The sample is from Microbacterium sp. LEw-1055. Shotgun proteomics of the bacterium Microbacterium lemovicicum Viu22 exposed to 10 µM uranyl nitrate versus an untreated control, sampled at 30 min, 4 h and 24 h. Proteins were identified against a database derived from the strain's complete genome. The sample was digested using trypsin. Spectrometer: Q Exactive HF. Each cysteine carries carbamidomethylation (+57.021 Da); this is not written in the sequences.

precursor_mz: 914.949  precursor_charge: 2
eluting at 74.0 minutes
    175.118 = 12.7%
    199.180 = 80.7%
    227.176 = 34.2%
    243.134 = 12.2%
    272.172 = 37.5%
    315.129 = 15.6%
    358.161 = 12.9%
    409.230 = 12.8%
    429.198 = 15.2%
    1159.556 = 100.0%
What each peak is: 175.12 -> y1, 199.18 -> a2, 227.18 -> b2, 243.13 -> int. LE, 272.17 -> y2, 315.13 -> int. DAQ, 358.16 -> int. LED, 409.23 -> y3, 429.20 -> int. LEDA, 1159.56 -> y9
Candidate peptides:
  ILEDAQPEEFFTHPR, high
Modified residues: none
Molecular formula: C83H121N21O26
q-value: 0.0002
Measured neutral mass: 1827.883 Da
Order not shown by the fragments: E3-Q6, P7-T12